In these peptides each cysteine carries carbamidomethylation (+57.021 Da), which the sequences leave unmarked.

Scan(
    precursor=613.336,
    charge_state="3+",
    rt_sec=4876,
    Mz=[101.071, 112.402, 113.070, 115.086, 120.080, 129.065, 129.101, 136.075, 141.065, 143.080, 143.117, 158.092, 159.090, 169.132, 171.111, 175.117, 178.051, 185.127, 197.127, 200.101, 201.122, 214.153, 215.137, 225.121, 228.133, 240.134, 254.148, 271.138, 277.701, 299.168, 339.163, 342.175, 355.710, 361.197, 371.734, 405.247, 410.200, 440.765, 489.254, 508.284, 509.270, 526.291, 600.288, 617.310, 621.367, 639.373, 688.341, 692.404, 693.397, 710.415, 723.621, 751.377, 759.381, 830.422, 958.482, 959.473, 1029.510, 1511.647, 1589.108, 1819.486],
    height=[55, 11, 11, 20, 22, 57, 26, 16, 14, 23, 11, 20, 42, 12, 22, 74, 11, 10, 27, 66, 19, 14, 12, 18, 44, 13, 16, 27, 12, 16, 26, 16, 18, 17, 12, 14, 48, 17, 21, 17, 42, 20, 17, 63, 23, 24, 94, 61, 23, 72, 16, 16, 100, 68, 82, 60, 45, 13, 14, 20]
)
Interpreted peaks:
175.12,y_1 +R
361.20,y_2 +W
489.25,y_3 +Q
617.31,y_4 +Q
688.34,y_5 +A
759.38,y_6 +A
830.42,y_7 +A
958.48,y_9 +GA
1029.51,y_10 +A
299.17,b_3 +QLG
526.29,b_6 +GAV
639.37,b_7 +L
710.42,b_8 +A
158.09,y_1-NH3
600.29,y_4-NH3
225.12,b_2-NH3
339.16,b_4-NH3
410.20,b_5-NH3
508.28,b_6-H2O
509.27,b_6-NH3
621.37,b_7-H2O
692.40,b_8-H2O
693.40,b_8-NH3
101.07,a_1
214.15,a_2
115.09,AA-CO internal
129.07,GA internal
143.08,AA internal
143.12,LG-CO internal
171.11,LG internal
185.13,LA internal
200.10,AQ internal
228.13,LGG internal
271.14,AAQ internal
342.18,AAAQ internal
159.09,immonium W
Hits:
1) QLGGAVLAVAGAAAAQQWR - confident
PTMs: none
Calculated mass: 1836.9959 Da
Intensity explained: 77%
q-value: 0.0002
Source protein: Membrane protein (SCO2887, Q9KZR4)
Neutral mass: 1836.986 Da

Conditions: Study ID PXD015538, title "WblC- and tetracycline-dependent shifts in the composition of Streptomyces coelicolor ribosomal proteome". Sample source (organism): Streptomyces coelicolor A3(2). Recorded for this sample: strain: A3(2); material: 70S ribosome fraction; genotype: wild type; treatment: untreated. The digesting enzyme was trypsin. Mass spectrometer Q Exactive, fragmentation HCD.